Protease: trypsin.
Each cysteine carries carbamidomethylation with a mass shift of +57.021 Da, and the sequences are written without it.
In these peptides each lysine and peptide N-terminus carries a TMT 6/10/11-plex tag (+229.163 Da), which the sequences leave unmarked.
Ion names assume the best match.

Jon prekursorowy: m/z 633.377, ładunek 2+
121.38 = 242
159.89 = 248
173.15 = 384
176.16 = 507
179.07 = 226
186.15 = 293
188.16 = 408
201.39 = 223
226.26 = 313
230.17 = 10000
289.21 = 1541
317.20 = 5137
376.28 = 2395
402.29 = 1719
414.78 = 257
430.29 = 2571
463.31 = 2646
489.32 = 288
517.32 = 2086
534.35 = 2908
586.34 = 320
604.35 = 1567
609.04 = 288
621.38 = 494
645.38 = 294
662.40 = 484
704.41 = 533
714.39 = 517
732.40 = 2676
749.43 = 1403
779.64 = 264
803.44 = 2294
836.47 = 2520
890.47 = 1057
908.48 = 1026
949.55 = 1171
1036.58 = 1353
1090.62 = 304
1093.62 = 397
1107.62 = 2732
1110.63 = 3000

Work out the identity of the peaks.
376.28 y1 +K; 463.31 y2 +S; 534.35 y3 +A; 662.40 y4 +Q; 749.43 y5 +S; 836.47 y6 +S; 949.55 y7 +L; 317.20 b1 +S; 430.29 b2 +L; 517.32 b3 +S; 604.35 b4 +S; 732.40 b5 +Q; 803.44 b6 +A; 890.47 b7 +S; 645.38 y4-NH3; 586.34 b4-H2O; 714.39 b5-H2O; 289.21 a1; 402.29 a2; 489.32 a3; 704.41 a5; 230.17 intact tag

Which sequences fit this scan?
SLSSQASK - confident

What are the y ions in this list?
y1, y2, y3, y4, y5, y6 and y7.

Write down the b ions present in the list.
b1, b2, b3, b4, b5, b6 and b7.

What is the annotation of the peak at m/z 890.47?
The peak at m/z 890.47 comes from b7, that is, the first 7 residues (SLSSQAS), charge 1+.